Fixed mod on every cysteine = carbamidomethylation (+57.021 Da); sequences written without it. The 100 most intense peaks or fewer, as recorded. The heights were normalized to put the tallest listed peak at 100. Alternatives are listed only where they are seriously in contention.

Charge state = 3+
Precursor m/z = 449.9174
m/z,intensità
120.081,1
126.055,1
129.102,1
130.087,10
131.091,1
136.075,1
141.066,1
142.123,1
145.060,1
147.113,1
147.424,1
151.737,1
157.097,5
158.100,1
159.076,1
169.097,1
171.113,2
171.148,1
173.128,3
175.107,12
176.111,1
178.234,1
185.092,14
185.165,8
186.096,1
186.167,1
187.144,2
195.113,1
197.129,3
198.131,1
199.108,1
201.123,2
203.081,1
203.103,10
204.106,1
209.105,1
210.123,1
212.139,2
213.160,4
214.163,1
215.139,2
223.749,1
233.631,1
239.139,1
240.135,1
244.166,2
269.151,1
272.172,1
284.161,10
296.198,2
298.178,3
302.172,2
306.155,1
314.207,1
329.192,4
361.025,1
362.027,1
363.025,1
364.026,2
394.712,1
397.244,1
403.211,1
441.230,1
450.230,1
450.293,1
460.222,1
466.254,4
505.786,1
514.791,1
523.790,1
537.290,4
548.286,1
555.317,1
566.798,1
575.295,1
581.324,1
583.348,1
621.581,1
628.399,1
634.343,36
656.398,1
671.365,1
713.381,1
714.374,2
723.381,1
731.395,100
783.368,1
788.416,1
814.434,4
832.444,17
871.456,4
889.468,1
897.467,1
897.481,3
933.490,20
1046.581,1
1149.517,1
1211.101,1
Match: TTVITTPPAHGPR (0.99)
Modifications: none; Explained intensity: 84%; Protein: Lipopolysaccharide-induced tumor necrosis factor-alpha factor homolog (LOC113492649, A0A7E5VCL4); Position in protein: 48-60; Measured neutral mass: 1346.730 Da
Fragment matches: y2 at 272.172 | y3 at 329.192 | y4 at 466.254 | y4^2 at 233.631 | y5 at 537.290 | y5^2 at 269.151 | y6 at 634.343 | y7 at 731.395 | y8 at 832.444 | y9 at 933.490 | y10 at 1046.581 | y10^2 at 523.790 | b2 at 203.103 | b3 at 302.172 | y7-17 at 714.374 | y8-18 at 814.434 | y10-18^2 at 514.791 | b2-18 at 185.092 | b3-18 at 284.161 | b4-18 at 397.244 | a2 at 175.107 | int. PA at 169.097 | int. TP-28 at 171.113 | int. TV-28 at 173.128 | int. VI-28 at 185.165 | int. IT-28 at 187.144 | int. PP at 195.113 | int. IT-18 at 197.129 | int. TP at 199.108 | int. TV at 201.123 | int. AH at 209.105 | int. VI at 213.160 | int. IT at 215.139 | int. TVI-18 at 296.198 | int. PAH at 306.155 | int. TVI at 314.207 | int. PPAH at 403.211 | a2 13C at 176.111 | b2-18 13C at 186.096 | int. VI-28 13C at 186.167 | int. IT-18 13C at 198.131 | b2 13C at 204.106 | int. VI 13C at 214.163

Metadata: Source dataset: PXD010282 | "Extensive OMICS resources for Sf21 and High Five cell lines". Species listed for the study: Spodoptera frugiperda and Trichoplusia ni. The sample: strain: High Five; material: cells; extract: tryptic peptides, high pH reversed-phase prefractionated; method: MaxQuant Andromeda peak list, HCD FTMS. Cleaved with trypsin. Fragment m/z values are singly charged equivalents where a charge could be assigned, and as recorded otherwise.